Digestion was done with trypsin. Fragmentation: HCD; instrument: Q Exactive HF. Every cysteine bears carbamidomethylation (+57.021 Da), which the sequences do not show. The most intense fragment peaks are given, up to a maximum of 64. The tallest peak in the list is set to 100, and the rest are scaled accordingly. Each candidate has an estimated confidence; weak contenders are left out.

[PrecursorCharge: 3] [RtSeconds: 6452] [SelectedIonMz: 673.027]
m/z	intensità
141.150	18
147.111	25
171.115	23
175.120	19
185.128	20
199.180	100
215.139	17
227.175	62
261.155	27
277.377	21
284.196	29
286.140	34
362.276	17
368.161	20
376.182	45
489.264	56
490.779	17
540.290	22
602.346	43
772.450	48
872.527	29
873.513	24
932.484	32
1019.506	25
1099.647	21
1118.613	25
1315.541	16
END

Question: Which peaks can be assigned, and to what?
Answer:
  147.11 y1
  261.16 y3
  376.18 y4
  489.26 y5
  602.35 y6
  772.45 y8
  932.48 y9
  1019.51 y10
  227.18 b2
  284.20 b3
  199.18 a2
  185.13 AI internal
  286.14 GID internal

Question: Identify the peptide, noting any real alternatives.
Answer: IIGIDLGTTNSCVAILDGGK
Chance of being right: 99%
Other possibilities: none